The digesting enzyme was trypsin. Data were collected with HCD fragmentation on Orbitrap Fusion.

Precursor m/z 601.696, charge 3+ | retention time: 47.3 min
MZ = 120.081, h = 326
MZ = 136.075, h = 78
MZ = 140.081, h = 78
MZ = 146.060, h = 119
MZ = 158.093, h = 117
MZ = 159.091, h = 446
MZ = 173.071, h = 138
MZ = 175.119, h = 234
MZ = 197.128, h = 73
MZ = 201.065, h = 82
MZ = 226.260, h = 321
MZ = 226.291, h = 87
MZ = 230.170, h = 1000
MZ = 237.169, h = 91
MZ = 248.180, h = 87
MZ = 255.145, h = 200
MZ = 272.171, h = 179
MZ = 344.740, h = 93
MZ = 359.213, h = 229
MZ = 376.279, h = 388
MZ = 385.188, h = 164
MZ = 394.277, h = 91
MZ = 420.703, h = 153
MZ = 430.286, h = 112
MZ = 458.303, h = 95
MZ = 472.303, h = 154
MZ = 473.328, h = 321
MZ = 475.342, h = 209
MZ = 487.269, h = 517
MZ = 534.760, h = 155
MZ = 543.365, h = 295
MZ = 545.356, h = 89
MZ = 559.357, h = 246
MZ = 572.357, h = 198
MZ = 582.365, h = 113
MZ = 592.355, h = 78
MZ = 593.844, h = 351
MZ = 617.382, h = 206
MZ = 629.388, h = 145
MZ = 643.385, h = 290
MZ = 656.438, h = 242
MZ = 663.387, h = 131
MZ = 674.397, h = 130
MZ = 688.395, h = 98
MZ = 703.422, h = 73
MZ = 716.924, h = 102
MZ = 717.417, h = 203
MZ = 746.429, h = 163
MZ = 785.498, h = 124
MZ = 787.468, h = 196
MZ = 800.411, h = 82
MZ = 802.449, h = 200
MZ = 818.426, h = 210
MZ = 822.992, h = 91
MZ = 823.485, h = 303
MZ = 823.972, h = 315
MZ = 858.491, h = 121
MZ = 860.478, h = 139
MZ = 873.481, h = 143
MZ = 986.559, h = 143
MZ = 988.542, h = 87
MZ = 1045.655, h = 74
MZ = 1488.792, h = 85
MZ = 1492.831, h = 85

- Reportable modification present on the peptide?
  Yes, this peptide carries a TMT 6/10/11-plex tag on the N-terminus and a TMT 6/10/11-plex tag on K2.

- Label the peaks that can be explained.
  175.119 [y(1)], 272.171 [y(2)], 617.382 [y(5)], 674.397 [y(6)], 860.478 [y(7)], 988.542 [y(8)], 359.213 [b(1)], 472.303 [b(4)++], 593.844 [b(6)++], 643.385 [b(7)++], 716.924 [b(8)++], 158.093 [y(1)-NH3], 255.145 [y(2)-NH3], 120.081 [imm. F], 159.091 [imm. W], 230.170 [cleaved tag]

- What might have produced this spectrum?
  [TMT6plex]-EK[TMT6plex]VQWGVFVPR [0.99]

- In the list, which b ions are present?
  b1, b4, b6, b7 and b8.

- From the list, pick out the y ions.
  y1, y2, y5, y6, y7 and y8.